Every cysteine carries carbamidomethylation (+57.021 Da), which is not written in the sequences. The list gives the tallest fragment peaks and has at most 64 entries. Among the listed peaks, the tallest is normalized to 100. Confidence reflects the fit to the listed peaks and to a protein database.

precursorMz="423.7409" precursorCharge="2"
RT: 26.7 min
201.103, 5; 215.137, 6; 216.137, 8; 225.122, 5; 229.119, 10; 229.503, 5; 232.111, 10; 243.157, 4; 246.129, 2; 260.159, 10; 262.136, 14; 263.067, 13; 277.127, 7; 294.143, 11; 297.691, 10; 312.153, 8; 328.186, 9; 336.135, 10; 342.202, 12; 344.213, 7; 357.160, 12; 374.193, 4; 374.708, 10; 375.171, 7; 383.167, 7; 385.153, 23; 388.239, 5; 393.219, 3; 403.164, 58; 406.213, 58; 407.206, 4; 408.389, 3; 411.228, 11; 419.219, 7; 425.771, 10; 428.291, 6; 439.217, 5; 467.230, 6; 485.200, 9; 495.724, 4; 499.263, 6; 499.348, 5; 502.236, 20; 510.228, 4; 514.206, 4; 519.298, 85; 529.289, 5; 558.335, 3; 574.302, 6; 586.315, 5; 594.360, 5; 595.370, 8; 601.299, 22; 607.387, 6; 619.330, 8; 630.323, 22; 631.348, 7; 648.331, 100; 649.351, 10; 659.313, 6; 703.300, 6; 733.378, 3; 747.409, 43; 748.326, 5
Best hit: VVELCVK (firm, 99%)
Calculated monoisotopic mass: 845.4681 Da
Matched intensity: 57%
Bonds covered: 5 of 6
Protein: 4-hydroxy-tetrahydrodipicolinate synthase (dapA, Q9A900)
Residues: 62-68
Species: Caulobacter vibrioides
Measured neutral mass: 845.467 Da
Order not fixed by the main ion series: V6-K7
Annotated peaks: 229.119 -> internal VE, 328.186 -> b3, 342.202 -> internal VEL, 385.153 -> internal ELC-H2O, 403.164 -> internal ELC, 406.213 -> y3, 502.236 -> internal VELC, 519.298 -> y4, 601.299 -> b5, 630.323 -> y5-H2O, 648.331 -> y5, 747.409 -> y6

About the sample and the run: The sample material stems from Caulobacter vibrioides NA1000. Recorded for this sample: strain: NA1000; material: whole cells. The protease here was trypsin. The experiment used timsTOF Pro as its mass spectrometer.